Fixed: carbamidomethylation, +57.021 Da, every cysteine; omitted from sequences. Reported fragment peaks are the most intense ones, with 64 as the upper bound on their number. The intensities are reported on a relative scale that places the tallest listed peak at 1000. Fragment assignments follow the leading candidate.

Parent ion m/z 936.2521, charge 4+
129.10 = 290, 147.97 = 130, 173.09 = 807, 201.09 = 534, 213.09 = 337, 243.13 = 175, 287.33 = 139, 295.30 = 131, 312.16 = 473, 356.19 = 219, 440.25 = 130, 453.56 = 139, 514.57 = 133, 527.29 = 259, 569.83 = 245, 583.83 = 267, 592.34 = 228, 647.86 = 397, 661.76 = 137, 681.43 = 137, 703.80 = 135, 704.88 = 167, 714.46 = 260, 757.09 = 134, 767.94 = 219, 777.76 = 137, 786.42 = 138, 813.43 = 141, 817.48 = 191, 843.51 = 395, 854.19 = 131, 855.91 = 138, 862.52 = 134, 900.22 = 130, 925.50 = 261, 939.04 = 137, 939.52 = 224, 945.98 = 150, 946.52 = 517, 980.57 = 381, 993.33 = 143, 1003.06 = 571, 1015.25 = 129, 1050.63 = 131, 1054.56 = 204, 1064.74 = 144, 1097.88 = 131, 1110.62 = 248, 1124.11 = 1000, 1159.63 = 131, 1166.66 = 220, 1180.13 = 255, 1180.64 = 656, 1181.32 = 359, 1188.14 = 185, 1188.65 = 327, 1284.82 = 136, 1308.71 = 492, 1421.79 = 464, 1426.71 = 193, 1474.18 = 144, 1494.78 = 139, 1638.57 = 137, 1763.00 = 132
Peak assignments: 714.46 [y6] | 843.51 [y7] | 980.57 [y8] | 1180.64 [y10] | 1308.71 [y11] | 1421.79 [y12] | 767.94 [y13^2] | 817.48 [y14^2] | 1763.00 [y15] | 946.52 [y16^2] | 1003.06 [y17^2] | 1124.11 [y20^2] | 1188.14 [y21^2] | 201.09 [b2] | 1494.78 [b13] | 129.10 [y1-H2O] | 312.16 [b6-NH3^2] | 173.09 [a2] | 213.09 [int PD] | 243.13 [int LE] | 356.19 [int LQGG] | 440.25 [int PDVK] | 681.43 [int PDVKKL] | 1188.65 [y21^2 13C]
Top hit: AEPDVKKLEDQLQGGQLEEVILQAEHELNLARK at M+1
ID confidence: 90%
PTMs: none
Formula: C162H270N46O55
Calculated monoisotopic mass: 3739.9745 Da
Protein match: NADH dehydrogenase [ubiquinone] 1 alpha subcomplex subunit 5 (NDUFA5, Q16718)
Residues whose order the peaks leave open: A1-E2, P3-L12, G14-Q16, A24-E25, L28-K33

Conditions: The sample comes from Homo sapiens. Conditions of this sample: clinical group: histologically normal; time: fetal; material: ovary; extract: basic reversed-phase peptide fractionation; method: basic reversed-phase fractionation, LTQ Orbitrap Elite; fraction: 21. The protease used was trypsin. Fragmentation was done with HCD.